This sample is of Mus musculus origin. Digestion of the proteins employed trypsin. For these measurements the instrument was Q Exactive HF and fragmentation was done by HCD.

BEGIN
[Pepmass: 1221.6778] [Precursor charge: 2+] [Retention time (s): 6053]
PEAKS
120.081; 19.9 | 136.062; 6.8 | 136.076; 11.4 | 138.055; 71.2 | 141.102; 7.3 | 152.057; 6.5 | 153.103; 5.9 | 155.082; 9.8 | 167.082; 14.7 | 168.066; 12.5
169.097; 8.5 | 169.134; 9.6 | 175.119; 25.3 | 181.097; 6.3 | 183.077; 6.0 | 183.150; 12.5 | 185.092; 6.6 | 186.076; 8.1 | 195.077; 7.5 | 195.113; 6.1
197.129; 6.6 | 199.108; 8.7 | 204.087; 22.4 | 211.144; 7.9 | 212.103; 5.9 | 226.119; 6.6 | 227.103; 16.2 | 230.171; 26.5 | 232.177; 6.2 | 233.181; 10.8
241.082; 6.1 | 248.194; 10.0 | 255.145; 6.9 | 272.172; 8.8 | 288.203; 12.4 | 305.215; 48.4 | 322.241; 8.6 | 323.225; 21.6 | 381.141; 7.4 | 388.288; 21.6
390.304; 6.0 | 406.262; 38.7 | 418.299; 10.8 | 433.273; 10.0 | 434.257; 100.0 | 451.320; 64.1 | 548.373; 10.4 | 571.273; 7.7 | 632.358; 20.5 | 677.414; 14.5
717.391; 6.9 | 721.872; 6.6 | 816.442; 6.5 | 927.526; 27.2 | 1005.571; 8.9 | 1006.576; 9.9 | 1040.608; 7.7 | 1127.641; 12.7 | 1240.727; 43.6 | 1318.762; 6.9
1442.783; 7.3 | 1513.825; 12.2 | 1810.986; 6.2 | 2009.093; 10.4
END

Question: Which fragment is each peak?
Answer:
* 434.257 = b1
* 305.215 = whole tag
* 1240.727 = y11
* 406.262 = a1
* 927.526 = y8
* 175.119 = y1
* 632.358 = b3
* 1127.641 = y10
* 288.203 = y2
* 1513.825 = y14
* 2009.093 = y19
* 571.273 = int(PSIASD)
* 1040.608 = y9
* 1442.783 = y13
* 717.391 = y6
* 816.442 = b5
* 1810.986 = y17

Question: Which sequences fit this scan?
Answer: [TMTpro]-EPTPSIASDISLPIATQELR
Est. probability: 0.99